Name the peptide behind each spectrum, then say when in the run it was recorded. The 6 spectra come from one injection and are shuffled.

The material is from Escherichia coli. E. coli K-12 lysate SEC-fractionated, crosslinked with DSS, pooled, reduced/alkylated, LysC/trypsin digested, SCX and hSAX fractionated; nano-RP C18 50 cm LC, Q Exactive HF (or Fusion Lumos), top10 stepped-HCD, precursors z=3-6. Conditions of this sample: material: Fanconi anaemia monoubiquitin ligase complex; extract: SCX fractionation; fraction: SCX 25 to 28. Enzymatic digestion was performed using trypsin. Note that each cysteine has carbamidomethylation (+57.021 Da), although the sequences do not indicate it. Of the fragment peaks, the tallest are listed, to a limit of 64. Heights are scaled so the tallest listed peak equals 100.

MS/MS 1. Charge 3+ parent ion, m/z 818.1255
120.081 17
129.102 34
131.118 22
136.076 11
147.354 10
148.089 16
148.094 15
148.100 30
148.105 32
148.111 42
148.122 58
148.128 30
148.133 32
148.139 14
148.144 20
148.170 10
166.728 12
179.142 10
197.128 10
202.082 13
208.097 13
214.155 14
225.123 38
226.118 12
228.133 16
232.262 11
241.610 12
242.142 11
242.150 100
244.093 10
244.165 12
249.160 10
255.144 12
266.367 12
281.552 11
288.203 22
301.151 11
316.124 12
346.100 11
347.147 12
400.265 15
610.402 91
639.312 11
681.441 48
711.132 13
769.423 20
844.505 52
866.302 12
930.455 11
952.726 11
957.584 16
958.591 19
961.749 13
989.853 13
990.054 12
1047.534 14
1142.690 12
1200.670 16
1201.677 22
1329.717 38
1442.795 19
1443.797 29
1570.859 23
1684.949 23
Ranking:
#1 LQINSNVLQIENELYAPIRPK: very high, 99%
Assignments: 129.102 = y1-H2O, 136.076 = imm. Y, 214.155 = a2, 225.123 = b2-NH3, 242.150 = b2, 244.165 = y2, 301.151 = int(SNV), 316.124 = int(NSN), 400.265 = y3, 610.402 = y5, 681.441 = y6, 769.423 = b7, 844.505 = y7, 957.584 = y8, 958.591 = y8 13C, 1200.670 = y10, 1201.677 = y10 13C, 1329.717 = y11, 1442.795 = y12, 1443.797 = y12 13C, 1570.859 = y13
tR = 60.6 min

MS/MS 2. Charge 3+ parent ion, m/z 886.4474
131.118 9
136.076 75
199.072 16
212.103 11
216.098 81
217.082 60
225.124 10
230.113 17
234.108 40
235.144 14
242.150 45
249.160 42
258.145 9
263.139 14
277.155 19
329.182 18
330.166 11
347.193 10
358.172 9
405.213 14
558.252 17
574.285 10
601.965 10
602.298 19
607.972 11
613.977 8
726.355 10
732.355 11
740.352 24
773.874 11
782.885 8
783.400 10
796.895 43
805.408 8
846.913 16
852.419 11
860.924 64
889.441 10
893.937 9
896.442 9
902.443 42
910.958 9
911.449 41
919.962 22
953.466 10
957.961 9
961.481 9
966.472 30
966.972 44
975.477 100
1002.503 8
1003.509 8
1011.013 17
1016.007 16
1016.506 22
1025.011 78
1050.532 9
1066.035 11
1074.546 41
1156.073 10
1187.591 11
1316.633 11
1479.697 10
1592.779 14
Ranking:
#1 SGIGGADGKHGLHEYLQTQVVYLQS: very high, 99%
Assignments: 136.076 = imm. Y, 212.103 = int(QT-H2O), 216.098 = y2-H2O, 217.082 = y2-NH3, 230.113 = int(QT), 234.108 = y2, 235.144 = int(VY-CO), 242.150 = int(LQ), 249.160 = int(YL-CO), 258.145 = b3, 263.139 = int(VY), 277.155 = int(YL), 329.182 = y3-H2O, 330.166 = y3-NH3, 347.193 = y3, 358.172 = int(QTQ), 405.213 = int(YLQ), 558.252 = b7, 740.352 = b15 2+, 796.895 = b16 2+, 860.924 = b17 2+, 902.443 = b18-H2O 2+, 911.449 = b18 2+, 966.472 = b19-H2O 2+, 966.972 = b19-NH3 2+, 975.477 = b19 2+, 1016.007 = b20-H2O 2+, 1016.506 = b20-NH3 2+, 1025.011 = b20 2+, 1050.532 = b12, 1066.035 = b21-NH3 2+, 1074.546 = b21 2+, 1156.073 = b22 2+, 1187.591 = b13, 1316.633 = b14, 1479.697 = b15, 1592.779 = b16
tR = 41.7 min

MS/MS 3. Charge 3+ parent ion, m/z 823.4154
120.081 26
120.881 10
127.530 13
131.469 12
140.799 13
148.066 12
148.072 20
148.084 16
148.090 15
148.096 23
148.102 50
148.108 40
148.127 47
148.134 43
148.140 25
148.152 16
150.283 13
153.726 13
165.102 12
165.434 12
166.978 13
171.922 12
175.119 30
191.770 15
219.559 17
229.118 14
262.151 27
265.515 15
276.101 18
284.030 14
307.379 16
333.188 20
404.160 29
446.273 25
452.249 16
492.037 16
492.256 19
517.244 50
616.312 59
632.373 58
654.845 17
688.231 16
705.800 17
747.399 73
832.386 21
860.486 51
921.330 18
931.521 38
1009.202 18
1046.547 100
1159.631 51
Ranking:
#1 M[Oxidation]QQLVSEFQTTLDALDSVIASR: very high, 99%
Assignments: 120.081 = imm. F, 175.119 = y1, 229.118 = int(LD), 262.151 = y2, 276.101 = b2, 333.188 = y3, 404.160 = b3, 446.273 = y4, 517.244 = b4, 616.312 = b5, 632.373 = y6, 747.399 = y7, 832.386 = b7, 860.486 = y8, 931.521 = y9, 1046.547 = y10, 1159.631 = y11
tR = 86.7 min

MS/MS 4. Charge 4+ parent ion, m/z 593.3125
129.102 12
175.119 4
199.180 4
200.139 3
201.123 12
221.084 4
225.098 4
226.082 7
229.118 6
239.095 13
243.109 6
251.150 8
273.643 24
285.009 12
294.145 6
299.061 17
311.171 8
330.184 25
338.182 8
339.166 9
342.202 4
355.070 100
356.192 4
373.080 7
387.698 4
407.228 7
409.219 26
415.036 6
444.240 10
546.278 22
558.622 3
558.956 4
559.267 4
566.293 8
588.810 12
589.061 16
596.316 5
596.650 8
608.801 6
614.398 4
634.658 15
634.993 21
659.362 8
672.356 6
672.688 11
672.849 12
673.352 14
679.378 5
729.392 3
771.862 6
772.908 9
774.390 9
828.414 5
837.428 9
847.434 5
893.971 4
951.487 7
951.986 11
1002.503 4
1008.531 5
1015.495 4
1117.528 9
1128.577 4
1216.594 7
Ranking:
#1 QNLLDIESLKVDDLDIHAYR: very high, 99%
Assignments: 175.119 = y1, 201.123 = int(SL), 225.098 = b2-H2O, 226.082 = b2-NH3, 229.118 = int(LD), 243.109 = b2, 251.150 = int(IH), 273.643 = y4 2+, 330.184 = y5 2+, 338.182 = y2, 339.166 = b3-NH3, 342.202 = int(LLD), 356.192 = b3, 387.698 = y6 2+, 409.219 = y3, 444.240 = y7 2+, 546.278 = y4, 558.622 = y14 3+, 558.956 = y14 3+ 13C, 559.267 = y9 2+, 566.293 = b5-H2O, 588.810 = parent-H2O 4+, 589.061 = parent-NH3 4+, 596.316 = y15 3+, 596.650 = y15 3+ 13C, 608.801 = y10 2+, 634.658 = y16 3+, 634.993 = y16 3+ 13C, 659.362 = y5, 672.356 = y17 3+, 672.688 = y17 3+ 13C, 672.849 = y11 2+, 673.352 = y11 2+ 13C, 679.378 = b6-H2O, 729.392 = y12 2+, 772.908 = y13 2+, 774.390 = y6, 837.428 = y14 2+, 847.434 = b15-H2O 2+, 893.971 = y15 2+, 951.487 = y16 2+, 951.986 = y16 2+ 13C, 1002.503 = y8, 1008.531 = b9-H2O, 1117.528 = y9, 1216.594 = y10
tR = 56.8 min

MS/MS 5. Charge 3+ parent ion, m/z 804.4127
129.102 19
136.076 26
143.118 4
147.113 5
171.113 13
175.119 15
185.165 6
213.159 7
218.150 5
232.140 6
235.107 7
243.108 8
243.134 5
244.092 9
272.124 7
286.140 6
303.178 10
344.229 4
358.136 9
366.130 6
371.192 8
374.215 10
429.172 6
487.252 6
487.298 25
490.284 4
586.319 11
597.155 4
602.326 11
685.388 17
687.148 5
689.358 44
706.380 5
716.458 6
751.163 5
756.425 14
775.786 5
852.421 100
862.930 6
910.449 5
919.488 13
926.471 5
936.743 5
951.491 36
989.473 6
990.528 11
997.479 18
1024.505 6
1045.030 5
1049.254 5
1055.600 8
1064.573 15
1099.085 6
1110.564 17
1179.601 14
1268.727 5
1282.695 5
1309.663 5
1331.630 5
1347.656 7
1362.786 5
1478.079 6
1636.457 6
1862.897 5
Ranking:
#1 SKGVDVVAYANQDLVYSDLAAGR: very high, 99%
Assignments: 136.076 = imm. Y, 143.118 = int(VA-CO), 171.113 = int(VA), 175.119 = y1, 185.165 = int(LV-CO), 213.159 = int(LV), 232.140 = y2, 235.107 = int(AY), 243.108 = int(NQ), 244.092 = int(QD), 272.124 = int(GVD), 303.178 = y3, 358.136 = int(NQD), 366.130 = int(YSD), 371.192 = int(GVDV), 374.215 = y4, 429.172 = int(ANQD), 487.252 = b5, 487.298 = y5, 586.319 = b6, 602.326 = y6, 685.388 = b7, 689.358 = y7, 756.425 = b8, 852.421 = y8, 919.488 = b9, 951.491 = y9, 990.528 = b10, 1064.573 = y10, 1179.601 = y11, 1347.656 = b13
tR = 50.8 min

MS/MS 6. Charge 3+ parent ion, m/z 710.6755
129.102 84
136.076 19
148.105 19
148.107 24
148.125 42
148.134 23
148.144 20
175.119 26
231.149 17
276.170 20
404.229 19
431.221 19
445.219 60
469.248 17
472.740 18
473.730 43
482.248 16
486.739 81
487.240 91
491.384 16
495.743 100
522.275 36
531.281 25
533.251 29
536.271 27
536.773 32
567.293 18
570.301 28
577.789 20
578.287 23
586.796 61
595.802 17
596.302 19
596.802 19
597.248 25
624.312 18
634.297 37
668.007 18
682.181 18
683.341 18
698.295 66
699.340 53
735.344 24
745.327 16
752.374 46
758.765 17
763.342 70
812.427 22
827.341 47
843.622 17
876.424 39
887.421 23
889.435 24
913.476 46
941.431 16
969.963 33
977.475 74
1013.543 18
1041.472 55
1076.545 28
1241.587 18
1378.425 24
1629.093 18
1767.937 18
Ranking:
#1 KFQYGQHTVTLETGM[Oxidation]M[Oxidation]AR: very high, 99%
Assignments: 136.076 = imm. Y, 175.119 = y1, 276.170 = b2, 404.229 = b3, 445.219 = b7 2+, 486.739 = b8-H2O 2+, 487.240 = b8-H2O 2+ 13C, 495.743 = b8 2+, 533.251 = y5-CH4SO, 536.271 = b9-H2O 2+, 536.773 = b9-H2O 2+ 13C, 567.293 = b4, 586.796 = b10-H2O 2+, 595.802 = b10 2+, 596.302 = b10 2+ 13C, 596.802 = b10 2+ 13C2, 597.248 = y5, 624.312 = b5, 634.297 = y6-CH4SO, 698.295 = y6, 735.344 = b6-NH3, 752.374 = b6, 763.342 = y7-CH4SO, 827.341 = y7, 876.424 = y8-CH4SO, 889.435 = b7, 977.475 = y9-CH4SO, 1041.472 = y9, 1076.545 = y10-CH4SO, 1241.587 = y11
tR = 22.8 min